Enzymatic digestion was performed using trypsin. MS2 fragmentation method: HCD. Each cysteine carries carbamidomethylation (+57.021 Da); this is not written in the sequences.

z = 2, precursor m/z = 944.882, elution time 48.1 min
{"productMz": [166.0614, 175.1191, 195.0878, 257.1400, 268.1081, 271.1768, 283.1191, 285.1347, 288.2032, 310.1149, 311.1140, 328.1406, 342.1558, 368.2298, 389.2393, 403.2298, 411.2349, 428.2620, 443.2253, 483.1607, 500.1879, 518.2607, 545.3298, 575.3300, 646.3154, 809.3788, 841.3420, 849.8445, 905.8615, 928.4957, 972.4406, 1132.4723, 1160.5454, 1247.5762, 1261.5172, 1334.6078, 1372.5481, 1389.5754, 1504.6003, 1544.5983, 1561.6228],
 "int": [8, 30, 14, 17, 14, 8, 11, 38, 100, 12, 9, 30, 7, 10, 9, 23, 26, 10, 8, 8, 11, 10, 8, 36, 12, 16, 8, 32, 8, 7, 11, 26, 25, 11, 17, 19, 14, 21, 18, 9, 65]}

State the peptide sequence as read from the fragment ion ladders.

The precursor's neutral mass is 1887.749 Da, given m/z 944.882 and charge 2+.

The y-ion series, read from the C-terminus, with a start of 19.018 (water plus a proton):
y1 175.1191: +156.1013 = R
y2 288.2032: +113.0841 = L/I
y3 403.2298: +115.0266 = D
y4 518.2607: +115.0309 = D
y5 646.3154: +128.0547 = Q
y6 809.3788: +163.0634 = Y
y7 972.4406: +163.0618 = Y
y8 1132.4723: +160.0317 = C(+57.02)
y9 1261.5172: +129.0449 = E
y10 1389.5754: +128.0582 = Q
y11 1504.6003: +115.0249 = D
y12 1561.6228: +57.0225 = G
The whole peptide (MH+) lies 327.13 above the last y ion, matching unidentified residues

b ladder (N-terminus first), start = proton (1.007):
b ion 328.1406: +327.1333 = unidentified residues
b ion 500.1879: +172.0473 = possibly D + G (order not shown)

From these steps alone: (327.1333 Da)GDQECYYQDDLR. L = Leu or Ile.

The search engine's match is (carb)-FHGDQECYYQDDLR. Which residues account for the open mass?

(carb)-FH accounts for the 327.1333 gap (calc. 327.133).
Whole peptide: calculated 1887.748 Da, measured 1887.749.

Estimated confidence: confident, 99%
Identified fragments:
175.12 y1
288.20 y2
403.23 y3
518.26 y4
646.32 y5
809.38 y6
972.44 y7
1132.47 y8
1261.52 y9
1389.58 y10
1504.60 y11
1561.62 y12
849.84 y13^2+
328.14 b2
500.19 b4
271.18 y2-NH3
1372.55 y10-NH3
1544.60 y12-NH3
195.09 int. HG
310.11 int. HGD